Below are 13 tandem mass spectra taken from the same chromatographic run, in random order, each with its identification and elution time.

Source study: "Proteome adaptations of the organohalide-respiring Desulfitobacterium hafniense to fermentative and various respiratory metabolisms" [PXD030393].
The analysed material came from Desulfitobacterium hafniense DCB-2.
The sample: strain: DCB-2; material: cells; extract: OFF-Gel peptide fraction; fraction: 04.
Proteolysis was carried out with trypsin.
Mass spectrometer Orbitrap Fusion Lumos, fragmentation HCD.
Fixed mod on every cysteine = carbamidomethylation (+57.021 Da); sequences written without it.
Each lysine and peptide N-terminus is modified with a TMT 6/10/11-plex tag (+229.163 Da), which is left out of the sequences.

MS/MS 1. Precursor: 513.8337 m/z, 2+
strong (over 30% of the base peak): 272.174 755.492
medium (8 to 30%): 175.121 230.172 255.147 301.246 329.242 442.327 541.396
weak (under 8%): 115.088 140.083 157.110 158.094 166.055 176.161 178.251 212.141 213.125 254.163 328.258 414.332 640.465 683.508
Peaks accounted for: 175.12: y1 | 272.17: y2 | 329.24: b1 | 442.33: b2 | 541.40: b3 | 640.47: b4 | 755.49: b5 | 157.11: y1-H2O | 158.09: y1-NH3 | 254.16: y2-H2O | 255.15: y2-NH3 | 301.25: a1 | 414.33: a2 | 230.17: cleaved tag
Candidates:
1) VIVVDPR, firm, 98%
Elution time: 77.3 minutes

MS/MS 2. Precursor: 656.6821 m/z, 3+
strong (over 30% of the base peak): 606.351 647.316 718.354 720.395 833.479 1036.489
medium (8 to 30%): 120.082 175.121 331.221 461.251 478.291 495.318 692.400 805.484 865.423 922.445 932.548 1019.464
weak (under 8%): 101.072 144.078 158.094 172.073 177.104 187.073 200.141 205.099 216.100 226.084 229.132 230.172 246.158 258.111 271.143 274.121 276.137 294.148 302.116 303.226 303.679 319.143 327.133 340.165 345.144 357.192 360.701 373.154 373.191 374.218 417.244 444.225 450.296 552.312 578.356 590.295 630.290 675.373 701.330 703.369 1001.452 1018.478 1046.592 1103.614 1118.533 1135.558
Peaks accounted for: 175.12: y1 | 246.16: y2 | 374.22: y3 | 461.25: y4 | 590.30: y5 | 647.32: y6 | 718.35: y7 | 865.42: y8 | 922.45: y9 | 1036.49: y10 | 1135.56: y11 | 331.22: b1 | 478.29: b2 | 606.35: b3 | 720.40: b4 | 833.48: b5 | 932.55: b6 | 1046.59: b7 | 1103.61: b8 | 158.09: y1-NH3 | 229.13: y2-NH3 | 357.19: y3-NH3 | 444.23: y4-NH3 | 630.29: y6-NH3 | 701.33: y7-NH3 | 1018.48: y10-H2O | 1019.46: y10-NH3 | 1118.53: y11-NH3 | 703.37: b4-NH3 | 303.23: a1 | 450.30: a2 | 578.36: a3 | 692.40: a4 | 805.48: a5 | 144.08: int. NG-CO | 172.07: int. NG | 177.10: int. GF-CO | 187.07: int. GE | 205.10: int. GF | 216.10: int. SQ | 258.11: int. AGE | 271.14: int. VNG | 276.14: int. FQ | 319.14: int. NGF | 327.13: int. ESQ-H2O | 345.14: int. ESQ | 101.07: Imm-Q | 120.08: Imm-F | 230.17: cleaved tag
Candidates:
1) TFQNLVNGFAGESQAR, firm, 99%
Elution time: 98.3 minutes

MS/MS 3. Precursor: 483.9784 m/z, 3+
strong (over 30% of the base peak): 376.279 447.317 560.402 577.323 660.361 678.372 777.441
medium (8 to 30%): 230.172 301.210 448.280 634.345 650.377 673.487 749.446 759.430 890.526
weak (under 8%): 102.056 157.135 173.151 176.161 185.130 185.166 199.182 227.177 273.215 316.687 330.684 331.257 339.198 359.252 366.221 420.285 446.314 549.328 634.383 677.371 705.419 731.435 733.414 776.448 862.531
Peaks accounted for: 376.28: y1 | 447.32: y2 | 560.40: y3 | 673.49: y4 | 301.21: b1 | 448.28: b2 | 577.32: b3 | 678.37: b4 | 777.44: b5 | 890.53: b6 | 359.25: y1-NH3 | 660.36: b4-H2O | 759.43: b5-H2O | 273.22: a1 | 420.29: a2 | 549.33: a3 | 650.38: a4 | 749.45: a5 | 862.53: a6 | 157.14: int. LA-CO | 185.13: int. LA | 199.18: int. IL-CO | 227.18: int. IL | 102.06: Imm-E | 230.17: cleaved tag
Candidates:
1) AFETVILAK, firm, 99%
Elution time: 101.3 minutes

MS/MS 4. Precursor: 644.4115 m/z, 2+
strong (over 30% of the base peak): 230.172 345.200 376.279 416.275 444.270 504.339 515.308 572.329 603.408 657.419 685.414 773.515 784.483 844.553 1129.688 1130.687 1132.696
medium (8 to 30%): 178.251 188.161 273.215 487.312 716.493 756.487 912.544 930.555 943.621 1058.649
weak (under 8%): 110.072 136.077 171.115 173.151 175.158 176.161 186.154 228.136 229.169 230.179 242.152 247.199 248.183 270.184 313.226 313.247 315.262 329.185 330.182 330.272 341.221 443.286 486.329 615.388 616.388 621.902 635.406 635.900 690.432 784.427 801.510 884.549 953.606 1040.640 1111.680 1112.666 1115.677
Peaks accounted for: 376.28: y1 | 504.34: y2 | 603.41: y3 | 716.49: y4 | 773.52: y5 | 844.55: y6 | 943.62: y7 | 345.20: b1 | 444.27: b2 | 515.31: b3 | 572.33: b4 | 685.41: b5 | 784.48: b6 | 912.54: b7 | 486.33: y2-H2O | 756.49: y5-NH3 | 416.28: a2 | 487.31: a3 | 657.42: a5 | 884.55: a7 | 635.41: p-H2O^2+ | 635.90: p-NH3^2+ | 171.12: int. VA | 228.14: int. VQ | 242.15: int. AGL | 270.18: int. GLV | 341.22: int. LVQ | 230.17: cleaved tag
Candidates:
1) DVAGLVQK, firm, 99%
Elution time: 80.2 minutes

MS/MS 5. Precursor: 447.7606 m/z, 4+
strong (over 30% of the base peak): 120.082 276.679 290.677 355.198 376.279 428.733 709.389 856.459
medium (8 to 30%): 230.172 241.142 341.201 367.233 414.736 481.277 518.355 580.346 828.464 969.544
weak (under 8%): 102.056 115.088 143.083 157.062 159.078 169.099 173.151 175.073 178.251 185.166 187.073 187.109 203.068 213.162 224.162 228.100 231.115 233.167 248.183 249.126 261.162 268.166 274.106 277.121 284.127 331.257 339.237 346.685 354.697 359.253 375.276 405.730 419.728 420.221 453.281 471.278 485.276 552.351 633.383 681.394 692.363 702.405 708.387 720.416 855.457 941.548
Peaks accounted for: 376.28: y1 | 224.16: y2^2+ | 518.36: y3 | 633.38: y4 | 720.42: y5 | 367.23: b1 | 481.28: b2 | 241.14: b2^2+ | 580.35: b3 | 290.68: b3^2+ | 709.39: b4 | 355.20: b4^2+ | 856.46: b5 | 428.73: b5^2+ | 969.54: b6 | 485.28: b6^2+ | 359.25: y1-NH3 | 702.41: y5-H2O | 692.36: b4-NH3 | 346.69: b4-NH3^2+ | 419.73: b5-H2O^2+ | 420.22: b5-NH3^2+ | 339.24: a1 | 453.28: a2 | 552.35: a3 | 681.39: a4 | 828.46: a5 | 941.55: a6 | 115.09: int. AA-CO | 143.08: int. AA | 159.08: int. DA-CO | 169.10: int. VS-H2O | 175.07: int. SD-CO | 185.17: int. LV-CO | 187.07: int. DA | 187.11: int. VS | 203.07: int. SD | 213.16: int. LV | 233.17: int. FL-CO | 249.13: int. EF-CO | 261.16: int. FL | 274.11: int. SDA | 277.12: int. EF | 102.06: Imm-E | 120.08: Imm-F | 230.17: cleaved tag
Candidates:
1) HNVEFLVSDAAK, firm, 99%
Elution time: 80.6 minutes

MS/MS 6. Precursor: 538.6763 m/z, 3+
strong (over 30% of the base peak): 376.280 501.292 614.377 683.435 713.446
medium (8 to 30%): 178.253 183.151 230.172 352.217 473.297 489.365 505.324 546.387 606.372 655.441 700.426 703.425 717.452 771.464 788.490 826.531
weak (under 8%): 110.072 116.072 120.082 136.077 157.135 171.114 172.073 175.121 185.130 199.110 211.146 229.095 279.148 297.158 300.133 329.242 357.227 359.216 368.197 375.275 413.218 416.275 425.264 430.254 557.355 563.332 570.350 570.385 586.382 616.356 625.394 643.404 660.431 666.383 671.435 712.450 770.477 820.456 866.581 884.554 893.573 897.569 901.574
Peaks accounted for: 376.28: y1 | 489.37: y2 | 546.39: y3 | 660.43: y4 | 717.45: y5 | 788.49: y6 | 901.57: y7 | 359.22: b1 | 430.25: b2 | 501.29: b3 | 614.38: b4 | 713.45: b5 | 826.53: b6 | 897.57: b7 | 643.40: y4-NH3 | 700.43: y5-NH3 | 771.46: y6-NH3 | 884.55: y7-NH3 | 473.30: a3 | 586.38: a4 | 157.14: int. AL-CO | 171.11: int. GI | 172.07: int. GN | 185.13: int. AL | 229.10: int. GNG | 300.13: int. AGNG | 230.17: cleaved tag
Candidates:
1) EAALVLAGNGIK, firm, 99%
Elution time: 93.5 minutes

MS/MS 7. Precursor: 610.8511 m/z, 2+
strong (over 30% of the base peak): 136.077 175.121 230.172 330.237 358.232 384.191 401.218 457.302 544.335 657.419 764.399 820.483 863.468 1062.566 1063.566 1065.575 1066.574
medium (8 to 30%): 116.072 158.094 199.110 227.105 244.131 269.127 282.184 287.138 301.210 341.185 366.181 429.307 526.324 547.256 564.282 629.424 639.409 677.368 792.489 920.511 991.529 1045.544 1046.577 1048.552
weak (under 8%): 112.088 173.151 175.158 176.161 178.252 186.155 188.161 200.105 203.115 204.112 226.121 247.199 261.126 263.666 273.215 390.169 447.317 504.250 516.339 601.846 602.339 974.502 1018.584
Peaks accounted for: 175.12: y1 | 401.22: y3 | 564.28: y4 | 677.37: y5 | 764.40: y6 | 863.47: y7 | 358.23: b1 | 457.30: b2 | 544.34: b3 | 657.42: b4 | 820.48: b5 | 1046.58: b7 | 158.09: y1-NH3 | 287.14: y2-NH3 | 384.19: y3-NH3 | 547.26: y4-NH3 | 526.32: b3-H2O | 639.41: b4-H2O | 330.24: a1 | 429.31: a2 | 516.34: a3 | 629.42: a4 | 792.49: a5 | 1018.58: a7 | 601.85: p-H2O^2+ | 602.34: p-NH3^2+ | 199.11: int. PE-CO | 227.11: int. PE | 261.13: int. YP | 390.17: int. YPE | 112.09: Imm-R-NH3 | 136.08: Imm-Y | 230.17: cleaved tag
Candidates:
1) QVSIYPER, firm, 99%
Elution time: 69.9 minutes

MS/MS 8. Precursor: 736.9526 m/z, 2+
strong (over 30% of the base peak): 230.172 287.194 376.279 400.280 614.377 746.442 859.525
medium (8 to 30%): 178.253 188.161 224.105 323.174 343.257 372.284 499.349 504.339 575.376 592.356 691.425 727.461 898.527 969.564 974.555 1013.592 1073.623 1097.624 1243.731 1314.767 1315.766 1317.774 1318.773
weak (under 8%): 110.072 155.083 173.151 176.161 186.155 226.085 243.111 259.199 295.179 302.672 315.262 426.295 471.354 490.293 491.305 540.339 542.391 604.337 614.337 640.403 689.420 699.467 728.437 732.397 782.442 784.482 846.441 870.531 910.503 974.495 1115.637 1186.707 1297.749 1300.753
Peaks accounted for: 376.28: y1 | 504.34: y2 | 575.38: y3 | 689.42: y4 | 746.44: y5 | 859.53: y6 | 974.56: y7 | 1073.62: y8 | 1186.71: y9 | 287.19: b1 | 400.28: b2 | 499.35: b3 | 614.38: b4 | 727.46: b5 | 784.48: b6 | 898.53: b7 | 969.56: b8 | 1097.62: b9 | 259.20: a1 | 372.28: a2 | 471.35: a3 | 699.47: a5 | 870.53: a7 | 728.44: p-NH3^2+ | 243.11: int. GNA | 230.17: cleaved tag
Candidates:
1) GIVDIGNAQK, firm, 99%
Elution time: 79.9 minutes

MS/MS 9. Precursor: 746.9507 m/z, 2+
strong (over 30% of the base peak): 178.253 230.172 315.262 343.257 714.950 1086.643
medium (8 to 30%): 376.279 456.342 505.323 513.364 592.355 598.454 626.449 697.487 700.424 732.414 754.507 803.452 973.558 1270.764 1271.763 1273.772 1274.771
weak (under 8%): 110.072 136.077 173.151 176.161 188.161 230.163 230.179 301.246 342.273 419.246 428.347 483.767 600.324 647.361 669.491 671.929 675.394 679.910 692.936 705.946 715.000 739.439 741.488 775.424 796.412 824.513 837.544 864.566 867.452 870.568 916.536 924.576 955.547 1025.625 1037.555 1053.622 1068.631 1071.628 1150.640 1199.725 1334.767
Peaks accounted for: 376.28: y1 | 505.32: y2 | 592.36: y3 | 796.41: y5 | 867.45: y6 | 1037.56: y8 | 1150.64: y9 | 343.26: b1 | 456.34: b2 | 513.36: b3 | 626.45: b4 | 697.49: b5 | 754.51: b6 | 675.39: y4-CH4SO | 732.41: y5-CH4SO | 803.45: y6-CH4SO | 916.54: y7-CH4SO | 973.56: y8-CH4SO | 1086.64: y9-CH4SO | 837.54: b7-CH4SO | 924.58: b8-CH4SO | 1053.62: b9-CH4SO | 315.26: a1 | 428.35: a2 | 598.45: a4 | 669.49: a5 | 714.95: p-CH4SO^2+ | 230.17: cleaved tag
Candidates:
1) ILGLAGM(ox)SEK, firm, 99%
Elution time: 89.3 minutes

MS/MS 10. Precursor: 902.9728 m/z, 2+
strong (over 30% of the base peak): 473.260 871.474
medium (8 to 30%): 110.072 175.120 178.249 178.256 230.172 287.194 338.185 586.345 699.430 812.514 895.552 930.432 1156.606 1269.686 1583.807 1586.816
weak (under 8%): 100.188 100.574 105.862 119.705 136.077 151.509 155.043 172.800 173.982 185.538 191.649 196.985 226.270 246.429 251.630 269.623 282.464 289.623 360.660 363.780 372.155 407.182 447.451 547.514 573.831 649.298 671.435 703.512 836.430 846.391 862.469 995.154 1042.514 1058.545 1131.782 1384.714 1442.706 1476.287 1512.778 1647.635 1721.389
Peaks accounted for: 175.12: y1 | 338.19: y2 | 846.39: y7 | 287.19: b1 | 473.26: b3 | 586.35: b4 | 699.43: b5 | 812.51: b6 | 1042.51: y9-CH4SO | 895.55: b7-CH4SO | 671.44: a5 | 372.16: int. NAGE | 110.07: Imm-H | 136.08: Imm-Y | 230.17: cleaved tag
Candidates:
1) GADILLM(ox)HNAGEYR, firm, 99%
Elution time: 74.9 minutes

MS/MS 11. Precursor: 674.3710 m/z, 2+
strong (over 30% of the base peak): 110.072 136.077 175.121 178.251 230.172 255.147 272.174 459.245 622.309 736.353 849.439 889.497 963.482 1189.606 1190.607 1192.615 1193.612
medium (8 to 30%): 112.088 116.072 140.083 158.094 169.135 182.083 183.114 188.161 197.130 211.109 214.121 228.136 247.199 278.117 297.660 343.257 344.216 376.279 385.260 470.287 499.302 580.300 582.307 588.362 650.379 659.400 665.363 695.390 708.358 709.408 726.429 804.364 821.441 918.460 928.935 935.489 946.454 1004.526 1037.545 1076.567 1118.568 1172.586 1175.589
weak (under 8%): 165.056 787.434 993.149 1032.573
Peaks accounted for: 175.12: y1 | 272.17: y2 | 385.26: y3 | 499.30: y4 | 726.43: y6 | 889.50: y7 | 1004.53: y8 | 344.22: b1 | 459.25: b2 | 622.31: b3 | 736.35: b4 | 849.44: b5 | 963.48: b6 | 1076.57: b7 | 158.09: y1-NH3 | 255.15: y2-NH3 | 709.41: y6-NH3 | 946.45: b6-NH3 | 708.36: a4 | 821.44: a5 | 935.49: a6 | 665.36: p-H2O^2+ | 228.14: int. NL | 278.12: int. YN | 112.09: Imm-R-NH3 | 136.08: Imm-Y | 230.17: cleaved tag
Candidates:
1) NDYNLNIPR, firm, 99%
Elution time: 76.4 minutes

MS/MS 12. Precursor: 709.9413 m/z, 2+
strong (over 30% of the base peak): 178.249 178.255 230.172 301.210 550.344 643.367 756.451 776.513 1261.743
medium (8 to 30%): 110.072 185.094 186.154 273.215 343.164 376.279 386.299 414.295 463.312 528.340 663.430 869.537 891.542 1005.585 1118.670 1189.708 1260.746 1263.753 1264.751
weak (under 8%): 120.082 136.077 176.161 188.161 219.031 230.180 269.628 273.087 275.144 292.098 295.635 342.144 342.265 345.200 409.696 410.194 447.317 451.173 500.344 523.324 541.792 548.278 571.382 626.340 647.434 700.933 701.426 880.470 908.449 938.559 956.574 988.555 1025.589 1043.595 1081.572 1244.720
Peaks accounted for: 376.28: y1 | 463.31: y2 | 550.34: y3 | 663.43: y4 | 776.51: y5 | 891.54: y6 | 1005.59: y7 | 1118.67: y8 | 301.21: b1 | 414.30: b2 | 528.34: b3 | 643.37: b4 | 756.45: b5 | 869.54: b6 | 956.57: b7 | 1043.60: b8 | 988.56: y7-NH3 | 626.34: b4-NH3 | 938.56: b7-H2O | 1025.59: b8-H2O | 273.22: a1 | 386.30: a2 | 500.34: a3 | 700.93: p-H2O^2+ | 701.43: p-NH3^2+ | 343.16: int. IND | 230.17: cleaved tag
Candidates:
1) AINDLLSSK, firm, 99%
Elution time: 92.7 minutes

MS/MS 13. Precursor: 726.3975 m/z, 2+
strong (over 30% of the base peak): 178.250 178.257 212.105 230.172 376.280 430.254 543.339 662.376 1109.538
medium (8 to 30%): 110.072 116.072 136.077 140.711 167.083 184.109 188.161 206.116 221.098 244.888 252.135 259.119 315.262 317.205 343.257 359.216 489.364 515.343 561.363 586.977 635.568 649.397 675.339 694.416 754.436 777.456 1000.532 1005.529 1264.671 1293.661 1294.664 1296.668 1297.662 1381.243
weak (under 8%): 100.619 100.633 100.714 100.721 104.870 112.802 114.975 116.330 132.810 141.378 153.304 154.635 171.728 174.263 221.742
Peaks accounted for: 376.28: y1 | 489.36: y2 | 649.40: y3 | 777.46: y4 | 1109.54: y7 | 343.26: b1 | 675.34: b4 | 315.26: a1 | 230.17: cleaved tag
Candidates:
1) IGCDQCLK, firm, 98%
Elution time: 71.1 minutes